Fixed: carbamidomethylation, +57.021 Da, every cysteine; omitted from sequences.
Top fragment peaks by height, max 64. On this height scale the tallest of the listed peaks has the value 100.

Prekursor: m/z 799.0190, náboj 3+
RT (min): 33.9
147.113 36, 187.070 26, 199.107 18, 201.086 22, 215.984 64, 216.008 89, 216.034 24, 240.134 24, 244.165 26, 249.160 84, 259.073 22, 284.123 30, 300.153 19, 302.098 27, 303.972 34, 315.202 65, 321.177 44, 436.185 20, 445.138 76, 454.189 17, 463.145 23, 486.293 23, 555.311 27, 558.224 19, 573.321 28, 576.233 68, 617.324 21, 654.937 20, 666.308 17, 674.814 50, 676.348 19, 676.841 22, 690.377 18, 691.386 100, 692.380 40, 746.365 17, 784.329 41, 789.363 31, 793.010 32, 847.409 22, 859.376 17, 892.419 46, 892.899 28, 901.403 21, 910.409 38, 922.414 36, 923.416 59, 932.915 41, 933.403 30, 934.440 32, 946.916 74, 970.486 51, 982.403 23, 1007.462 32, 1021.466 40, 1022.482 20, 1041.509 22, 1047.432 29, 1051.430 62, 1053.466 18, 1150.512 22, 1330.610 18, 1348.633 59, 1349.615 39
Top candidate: EM(+15.99)GEIPGESTPTESSTESSQPAK - almost certain, 99%
Molecular formula: C96H155N25O44S; Precursor mass error: -1.2 ppm; Matched intensity: 35%; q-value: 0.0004; From protein: Chloride channel CLIC-like protein 1 (CLCC1, Q1LZF8); Organism: Bos taurus; Order not fixed by the main ion series: E1-E4, P6-T10, P11-T12, S18-Q20, P21-A22
Labelled peaks:
- y1 +K, 147.113
- y3 +PA, 315.202
- y6 +SSQ, 617.324
- y7 +E, 746.365
- y8 +T, 847.409
- y9 +S, 934.440
- y10 +S, 1021.466
- y11 +E, 1150.512
- y13 +PT, 1348.633
- y13 2+, 674.814
- y18 2+, 910.409
- b4, 463.145
- b5 +I, 576.233
- b10, 1047.432
- y13-H2O, 1330.610
- y13-NH3 2+, 666.308
- y18-H2O 2+, 901.403
- y20-H2O 2+, 1022.482
- b2-H2O, 259.073
- b4-H2O, 445.138
- b5-H2O, 558.224
- precursor-H2O 3+, 793.010
- int PGE, 284.123
- int GEI, 300.153

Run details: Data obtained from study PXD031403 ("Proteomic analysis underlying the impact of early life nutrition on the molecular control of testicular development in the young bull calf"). The sample is from Bos taurus. Sample conditions: material: testes parenchyma. Proteolytic enzyme: trypsin. Fragment spectra were generated by HCD and measured on Q Exactive.